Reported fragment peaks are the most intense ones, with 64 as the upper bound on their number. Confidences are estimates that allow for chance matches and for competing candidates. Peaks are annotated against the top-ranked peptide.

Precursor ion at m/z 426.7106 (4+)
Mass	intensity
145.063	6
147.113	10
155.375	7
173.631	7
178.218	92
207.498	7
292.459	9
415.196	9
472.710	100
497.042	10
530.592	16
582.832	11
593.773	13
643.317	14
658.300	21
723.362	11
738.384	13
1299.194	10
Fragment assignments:
y1: 147.11
b6^2+: 415.20
b7^2+: 472.71
b9^2+: 593.77
b10^2+: 658.30
Peptide matches:
- ERREEEDIEEK[GG]K: fairly high, 85%
Mods: a diglycine remnant of ubiquitin on K11 | Molecular formula: C68H114N22O29 | Monoisotopic mass: 1702.8122 Da | Bond coverage: 5 of 11 | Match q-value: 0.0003 | Protein: Protein diaphanous homolog 3 (DIAPH3, Q9NSV4) | Neutral mass: 1702.813 Da | Order taken from the database: E1-E6, I8-E9

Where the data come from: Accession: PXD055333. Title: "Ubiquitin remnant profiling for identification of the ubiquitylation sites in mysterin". Sample: Homo sapiens. Sample conditions: strain: HEK293T; material: cells; genotype: mysterin wild type overexpression; extract: K-ε-GG ubiquitin remnant peptide enrichment. Cleavage enzyme: trypsin. Fragmentation: HCD; instrument: Orbitrap Fusion Lumos.